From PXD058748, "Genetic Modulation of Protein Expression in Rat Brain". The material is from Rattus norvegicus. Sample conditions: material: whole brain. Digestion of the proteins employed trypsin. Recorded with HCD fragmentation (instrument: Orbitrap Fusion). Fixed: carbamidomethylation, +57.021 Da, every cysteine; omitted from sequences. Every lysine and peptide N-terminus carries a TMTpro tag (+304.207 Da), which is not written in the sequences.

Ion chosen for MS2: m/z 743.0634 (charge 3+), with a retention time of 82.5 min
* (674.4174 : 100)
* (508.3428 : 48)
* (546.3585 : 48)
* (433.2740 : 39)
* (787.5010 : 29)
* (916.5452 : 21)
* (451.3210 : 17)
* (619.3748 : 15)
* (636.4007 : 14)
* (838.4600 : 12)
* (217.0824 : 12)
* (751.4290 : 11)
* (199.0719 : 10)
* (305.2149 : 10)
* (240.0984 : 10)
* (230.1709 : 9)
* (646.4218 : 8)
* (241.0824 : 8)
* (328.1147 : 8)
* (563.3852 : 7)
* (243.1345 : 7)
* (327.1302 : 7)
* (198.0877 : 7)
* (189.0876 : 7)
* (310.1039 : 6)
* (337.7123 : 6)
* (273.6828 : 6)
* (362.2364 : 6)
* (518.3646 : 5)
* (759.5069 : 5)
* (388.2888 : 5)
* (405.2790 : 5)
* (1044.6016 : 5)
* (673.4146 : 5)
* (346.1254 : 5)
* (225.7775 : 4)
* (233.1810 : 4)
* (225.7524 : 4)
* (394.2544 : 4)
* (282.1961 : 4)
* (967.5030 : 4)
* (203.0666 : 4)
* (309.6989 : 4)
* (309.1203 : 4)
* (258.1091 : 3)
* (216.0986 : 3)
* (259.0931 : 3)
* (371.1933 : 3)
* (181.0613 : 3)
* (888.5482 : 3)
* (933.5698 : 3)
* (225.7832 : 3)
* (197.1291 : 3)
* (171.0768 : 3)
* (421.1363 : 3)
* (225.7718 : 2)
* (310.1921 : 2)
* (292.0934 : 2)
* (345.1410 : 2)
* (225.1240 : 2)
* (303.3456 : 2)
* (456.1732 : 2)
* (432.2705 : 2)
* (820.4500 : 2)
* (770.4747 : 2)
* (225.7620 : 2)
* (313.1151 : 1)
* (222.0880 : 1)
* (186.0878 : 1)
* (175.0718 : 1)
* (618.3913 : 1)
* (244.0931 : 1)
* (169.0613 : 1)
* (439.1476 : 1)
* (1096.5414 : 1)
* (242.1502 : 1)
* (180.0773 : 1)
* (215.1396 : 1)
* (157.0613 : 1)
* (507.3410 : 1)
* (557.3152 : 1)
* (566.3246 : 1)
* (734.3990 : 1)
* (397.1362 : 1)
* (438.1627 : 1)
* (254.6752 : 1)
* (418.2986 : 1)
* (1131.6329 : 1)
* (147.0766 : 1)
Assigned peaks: 451.3210 is y1, 508.3428 is y2, 254.6752 is y2++, 636.4007 is y3, 751.4290 is y4, 838.4600 is y5, 967.5030 is y6, 1096.5414 is y7, 362.2364 is b1, 433.2740 is b2, 546.3585 is b3, 674.4174 is b4, 787.5010 is b5, 916.5452 is b6, 1044.6016 is b7, 1131.6329 is b8, 618.3913 is y3-H2O, 619.3748 is y3-NH3, 310.1921 is y3-NH3++, 734.3990 is y4-NH3, 820.4500 is y5-H2O, 770.4747 is b5-NH3, 405.2790 is a2, 518.3646 is a3, 646.4218 is a4, 759.5069 is a5, 888.5482 is a6, 175.0718 is int SD-CO, 186.0878 is int QG, 189.0876 is int SE-CO, 198.0877 is int QS-H2O, 199.0719 is int SE-H2O, 203.0666 is int SD, 215.1396 is int IE-CO, 216.0986 is int QS, 217.0824 is int SE, 225.1240 is int IE-H2O, 240.0984 is int EQ-H2O, 241.0824 is int EE-H2O, 242.1502 is int LQ, 243.1345 is int IE, 244.0931 is int DQ, 258.1091 is int EQ, 259.0931 is int EE, 327.1302 is int EQS-H2O, 328.1147 is int SEE-H2O, 345.1410 is int EQS, 346.1254 is int SEE, 371.1933 is int QIE, 305.2149 is whole tag
Sequences that fit:
- GALQIEQSEESDQGK: 99%
Calculated mass: 2226.1625 Da
Observed mass: 2226.168 Da